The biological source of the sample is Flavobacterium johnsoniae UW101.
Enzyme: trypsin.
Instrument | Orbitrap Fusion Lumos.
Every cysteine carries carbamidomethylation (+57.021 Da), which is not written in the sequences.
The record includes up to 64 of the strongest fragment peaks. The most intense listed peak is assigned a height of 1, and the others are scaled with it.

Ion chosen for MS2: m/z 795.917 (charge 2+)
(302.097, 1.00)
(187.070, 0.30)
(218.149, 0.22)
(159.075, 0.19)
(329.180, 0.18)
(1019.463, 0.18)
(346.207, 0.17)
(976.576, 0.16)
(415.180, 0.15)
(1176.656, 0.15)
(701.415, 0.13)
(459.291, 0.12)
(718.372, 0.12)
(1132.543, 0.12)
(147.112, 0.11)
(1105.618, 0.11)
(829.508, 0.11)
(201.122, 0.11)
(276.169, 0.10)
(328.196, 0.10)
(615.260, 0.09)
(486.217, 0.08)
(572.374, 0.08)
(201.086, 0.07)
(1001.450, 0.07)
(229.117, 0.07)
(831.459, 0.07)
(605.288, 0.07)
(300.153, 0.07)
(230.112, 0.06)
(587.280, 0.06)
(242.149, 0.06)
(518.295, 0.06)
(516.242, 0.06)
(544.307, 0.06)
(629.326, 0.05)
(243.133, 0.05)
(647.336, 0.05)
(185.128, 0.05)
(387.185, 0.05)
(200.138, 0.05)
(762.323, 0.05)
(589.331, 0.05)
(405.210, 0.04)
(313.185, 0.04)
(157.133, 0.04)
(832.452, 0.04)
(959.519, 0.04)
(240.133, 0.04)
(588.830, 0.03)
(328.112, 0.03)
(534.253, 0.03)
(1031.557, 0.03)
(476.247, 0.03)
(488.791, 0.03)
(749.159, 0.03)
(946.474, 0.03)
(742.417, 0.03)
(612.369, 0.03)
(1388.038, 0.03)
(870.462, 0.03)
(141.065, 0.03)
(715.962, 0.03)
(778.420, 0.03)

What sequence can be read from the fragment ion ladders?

With m/z 795.917 and charge 2+, the precursor has a neutral mass of 1589.819 Da.

y ladder from the C-terminus, baseline water + proton = 19.018:
y1 147.112: +128.094 = K
y2 218.149: +71.037 = A
y3 346.207: +128.058 = Q
y4 459.291: +113.084 = L/I
y5 572.374: +113.083 = L/I
y6 701.415: +129.041 = E
y7 829.508: +128.093 = K
y8 976.576: +147.068 = F
y9 1105.618: +129.042 = E
y10 1176.656: +71.038 = A
Whole peptide (MH+) minus the last y ion: 414.17 = residues left unassigned

The b ions, taken from the N-terminus, build up from a proton (1.007):
b ion 187.070: +186.063 = possibly W, or A + D, or E + G (order not shown)
b ion 302.097: +115.027 = D
b ion 415.180: +113.083 = L/I
b ion 486.217: +71.037 = A
b ion 615.260: +129.043 = E
b ion 762.323: +147.063 = F
b ion 1019.463: +257.140 = possibly E + K, or R + T (order not shown)
b ion 1132.543: +113.080 = L/I

Putting the steps together: (186.063 Da)DLAEFKELLQAK. This is not a full sequence. L stands for leucine or isoleucine, which have the same mass.

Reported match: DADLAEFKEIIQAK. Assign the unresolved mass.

186.063 Da is DA, whose residues add up to 186.064.
Its calculated mass is 1589.830 Da, and the precursor gives 1589.819.

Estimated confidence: confident
Identified fragments:
y1 147.11
internal LA-CO 157.13
a2 159.08
internal LA 185.13
b2 187.07
y2-H2O 200.14
internal AE 201.09
y2-NH3 201.12
y2 218.15
internal DL 229.12
internal IQ 242.15
internal EI 243.13
internal FK 276.17
internal ADL 300.15
b3 302.10
internal IQA 313.19
y3-H2O 328.20
y3-NH3 329.18
y3 346.21
a4 387.19
internal EFK 405.21
b4 415.18
y4 459.29
internal AEFK 476.25
b5 486.22
y8++ 488.79
internal FKEI 518.30
internal EFKE 534.25
y9-H2O++ 544.31
y5 572.37
y10++ 588.83
y10++ isotope 589.33
b6 615.26
y6 701.42
b7 762.32
y7 829.51
y8 976.58
b9-H2O 1001.45
b9 1019.46
y9 1105.62
b10 1132.54
y10 1176.66